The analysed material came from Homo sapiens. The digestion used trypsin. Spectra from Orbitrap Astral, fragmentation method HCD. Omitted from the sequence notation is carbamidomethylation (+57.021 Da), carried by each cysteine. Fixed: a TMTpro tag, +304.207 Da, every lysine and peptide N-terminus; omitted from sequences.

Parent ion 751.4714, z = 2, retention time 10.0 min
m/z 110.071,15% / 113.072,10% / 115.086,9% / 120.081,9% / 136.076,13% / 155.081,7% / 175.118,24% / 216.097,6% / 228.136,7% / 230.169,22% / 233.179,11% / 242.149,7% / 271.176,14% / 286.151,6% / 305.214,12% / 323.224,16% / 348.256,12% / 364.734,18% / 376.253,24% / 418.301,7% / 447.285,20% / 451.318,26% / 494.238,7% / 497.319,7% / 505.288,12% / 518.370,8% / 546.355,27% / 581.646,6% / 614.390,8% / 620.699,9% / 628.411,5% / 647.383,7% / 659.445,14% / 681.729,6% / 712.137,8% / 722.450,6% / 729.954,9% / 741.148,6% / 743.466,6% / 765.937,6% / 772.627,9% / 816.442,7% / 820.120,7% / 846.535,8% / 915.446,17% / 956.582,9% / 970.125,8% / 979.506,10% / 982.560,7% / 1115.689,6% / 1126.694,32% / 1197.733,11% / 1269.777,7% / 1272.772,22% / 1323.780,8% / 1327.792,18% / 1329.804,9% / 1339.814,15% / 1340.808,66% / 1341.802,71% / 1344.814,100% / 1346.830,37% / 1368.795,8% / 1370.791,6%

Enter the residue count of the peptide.
Peptide length = 11 residues.

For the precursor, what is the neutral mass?
1500.928 Da; that is (m/z − 1.00728) times 2.

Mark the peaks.
175.118 (y1+), 271.176 (y2-NH3+), 305.214 (cleaved tag), 348.256 (a1+), 376.253 (b1+), 447.285 (b2+), 497.319 (y4-H2O+), 518.370 (a3+), 546.355 (b3+), 628.411 (y5+), 659.445 (b4+), 956.582 (y8+), 1115.689 (b8+), 1126.694 (y10+), 1197.733 (b9-NH3+)

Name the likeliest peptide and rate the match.
AAVISQLQVLR, probability 0.99

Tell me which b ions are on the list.
b1, b2, b3, b4 and b8.

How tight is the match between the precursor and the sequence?
The deviation from the calculated m/z of 751.4729 is -2.0 ppm.

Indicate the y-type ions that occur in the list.
y1, y5, y8 and y10.